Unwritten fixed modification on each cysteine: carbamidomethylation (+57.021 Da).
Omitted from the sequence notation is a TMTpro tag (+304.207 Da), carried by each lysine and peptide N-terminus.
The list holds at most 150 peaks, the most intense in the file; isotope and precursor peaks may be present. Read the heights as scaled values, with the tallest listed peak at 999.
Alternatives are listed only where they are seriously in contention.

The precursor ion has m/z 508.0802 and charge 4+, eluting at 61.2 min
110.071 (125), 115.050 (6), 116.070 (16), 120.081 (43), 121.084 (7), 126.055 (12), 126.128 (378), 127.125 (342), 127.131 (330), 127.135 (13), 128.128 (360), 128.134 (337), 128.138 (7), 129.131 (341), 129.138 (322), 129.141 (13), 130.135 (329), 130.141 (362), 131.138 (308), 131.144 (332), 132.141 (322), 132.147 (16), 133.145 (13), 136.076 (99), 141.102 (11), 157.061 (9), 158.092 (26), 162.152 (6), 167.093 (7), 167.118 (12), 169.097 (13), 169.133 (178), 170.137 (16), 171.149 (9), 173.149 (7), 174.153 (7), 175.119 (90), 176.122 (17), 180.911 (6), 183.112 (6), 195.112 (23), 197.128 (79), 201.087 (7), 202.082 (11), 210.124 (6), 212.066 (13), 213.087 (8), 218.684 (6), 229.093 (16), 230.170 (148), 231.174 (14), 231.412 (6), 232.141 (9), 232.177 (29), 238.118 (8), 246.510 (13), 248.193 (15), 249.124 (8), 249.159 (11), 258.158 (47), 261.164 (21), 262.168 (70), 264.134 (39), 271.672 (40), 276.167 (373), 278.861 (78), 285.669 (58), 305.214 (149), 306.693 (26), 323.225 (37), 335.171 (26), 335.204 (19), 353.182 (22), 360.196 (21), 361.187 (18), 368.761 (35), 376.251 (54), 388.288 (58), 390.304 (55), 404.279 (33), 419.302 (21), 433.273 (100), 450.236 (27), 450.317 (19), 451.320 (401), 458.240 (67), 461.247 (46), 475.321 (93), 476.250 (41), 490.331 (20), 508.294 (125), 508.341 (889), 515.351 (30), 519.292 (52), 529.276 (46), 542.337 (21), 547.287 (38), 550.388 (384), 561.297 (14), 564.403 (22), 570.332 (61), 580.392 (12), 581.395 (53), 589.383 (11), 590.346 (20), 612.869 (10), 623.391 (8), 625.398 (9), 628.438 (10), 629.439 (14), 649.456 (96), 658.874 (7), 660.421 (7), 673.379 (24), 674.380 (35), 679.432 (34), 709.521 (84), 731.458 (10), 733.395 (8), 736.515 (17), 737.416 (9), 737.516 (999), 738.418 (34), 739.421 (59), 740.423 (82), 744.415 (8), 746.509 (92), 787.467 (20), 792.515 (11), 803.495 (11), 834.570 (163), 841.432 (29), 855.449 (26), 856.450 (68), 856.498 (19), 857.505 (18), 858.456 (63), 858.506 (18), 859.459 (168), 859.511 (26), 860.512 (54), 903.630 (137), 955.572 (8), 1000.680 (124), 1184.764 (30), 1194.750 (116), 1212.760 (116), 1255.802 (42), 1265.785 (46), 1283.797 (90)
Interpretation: KPPPPSAPVVK (99%)
Modifications: only the fixed ones | Molecular formula: C77[13C]21H164N16[15N]6O22 | Precursor error: -0.0 ppm | Intensity explained: 62% | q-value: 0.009 | Species: Mus musculus | Residues whose order the peaks leave open: P3-S6
Fragment matches: y1 = 451.320 | y2 = 550.388 | y3 = 649.456 | y4 = 746.509 | b1 = 737.516 | b2 = 834.570 | b6 = 1212.760 | b7 = 1283.797 | b6-H2O = 1194.750 | b7-H2O = 1265.785 | b9-H2O 2+ = 731.458 | a1 = 709.521 | a3 = 903.630 | a6 = 1184.764 | a7 = 1255.802 | int AP-CO = 141.102 | int PP-CO = 167.118 | int AP = 169.097 | int PV-CO = 169.133 | int PP = 195.112 | int PV = 197.128 | int PPSA = 353.182 | int PPPSA = 450.236 | int PPPPS = 476.250 | int PPPPSA = 547.287 | intact tag = 305.214 | reporter ion = 126.128 | reporter ion = 127.125 | reporter ion = 127.131 | reporter ion = 127.135 | reporter ion = 128.128 | reporter ion = 128.134 | reporter ion = 128.138 | reporter ion = 129.131 | reporter ion = 129.138 | reporter ion = 129.141 | reporter ion = 130.135 | reporter ion = 130.141 | reporter ion = 131.138 | reporter ion = 131.144 | reporter ion = 132.141 | reporter ion = 132.147 | reporter ion = 133.145 | int PV-CO isotope = 170.137
Further peaks fit a co-eluting peptide: QHYIDLK, charge 3, m/z 508.97; its peaks: y2 = 564.403 | b2 = 570.332 | y3 = 679.432 | b3 = 733.395 | y4 = 792.515 | y5 = 955.572

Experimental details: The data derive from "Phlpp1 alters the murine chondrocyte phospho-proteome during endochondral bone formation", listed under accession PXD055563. Species of origin: Mus musculus. Experimental condition: material: chondrocytes; extract: total protein (unenriched); fraction: 07. Digest: trypsin. Mass spectrometer used: Orbitrap Fusion Lumos.